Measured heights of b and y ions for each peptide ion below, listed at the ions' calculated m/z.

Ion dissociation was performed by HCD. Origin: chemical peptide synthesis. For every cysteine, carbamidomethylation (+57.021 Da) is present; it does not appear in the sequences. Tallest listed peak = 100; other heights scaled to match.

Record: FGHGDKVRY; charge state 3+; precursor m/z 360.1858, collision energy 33
(182.081,5) [y1]
(205.097,4) [b2]
(283.176,2) [y4++]
(338.182,27) [y2]
(342.156,5) [b3]
(369.201,7) [y6++]
(371.188,1) [b7++]
(399.178,2) [b4]
(437.251,45) [y3]
(437.730,41) [y7++]
(466.241,30) [y8++]
(514.204,3) [b5]
(565.346,46) [y4]
(680.373,13) [y5]
(737.394,100) [y6]

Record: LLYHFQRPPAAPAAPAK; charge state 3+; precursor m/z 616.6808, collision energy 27
(147.113,24) [y1]
(227.175,33) [b2]
(315.203,38) [y3]
(445.758,10) [y10++]
(479.767,14) [b7++]
(523.809,10) [y11++]
(527.298,14) [b4]
(528.293,5) [b8++]
(554.330,10) [y6]
(587.838,33) [y12++]
(647.856,19) [b11++]
(661.372,100) [y13++]
(674.366,10) [b5]
(729.902,76) [y14++]
(731.901,29) [b13++]
(767.420,76) [b14++]
(811.434,86) [y15++]
(851.465,29) [b16++]
(890.509,10) [y10]
(958.526,5) [b7]

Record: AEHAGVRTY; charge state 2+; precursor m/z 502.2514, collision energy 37
(182.081,5) [y1]
(201.087,4) [b2]
(283.129,3) [y2]
(338.146,25) [b3]
(402.212,52) [y7++]
(409.183,3) [b4]
(439.230,5) [y3]
(466.204,1) [b5]
(466.733,1) [y8++]
(538.298,4) [y4]
(565.273,1) [b6]
(595.320,57) [y5]
(666.357,100) [y6]
(803.416,20) [y7]

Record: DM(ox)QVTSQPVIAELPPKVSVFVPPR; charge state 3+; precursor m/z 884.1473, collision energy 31
(175.119,8) [y1]
(263.070,46) [b2]
(272.172,1) [y2]
(369.224,24) [y3]
(391.128,54) [b3]
(468.293,3) [y4]
(490.197,22) [b4]
(563.343,3) [y10++]
(591.244,4) [b5]
(611.869,38) [y11++]
(615.361,2) [y5]
(668.411,3) [y12++]
(714.430,2) [y6]
(768.451,5) [y14++]
(801.462,8) [y7]
(824.993,6) [y15++]
(900.530,3) [y8]
(923.053,32) [y17++]
(987.083,4) [y18++]
(1018.540,2) [b19++]
(1030.599,9) [y19++]
(1081.123,19) [y20++]
(1125.678,11) [y10]
(1130.657,5) [y21++]
(1222.731,100) [y11]
(1335.815,15) [y12]
(1464.857,11) [y13]
(1535.894,16) [y14]
(1648.979,7) [y15]
(1748.047,1) [y16]
(1845.100,5) [y17]

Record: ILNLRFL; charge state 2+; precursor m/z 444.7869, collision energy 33
(227.175,8) [b2]
(279.170,2) [y2]
(341.218,2) [b3]
(435.271,5) [y3]
(548.355,12) [y4]
(610.404,2) [b5]
(662.398,100) [y5]
(775.482,53) [y6]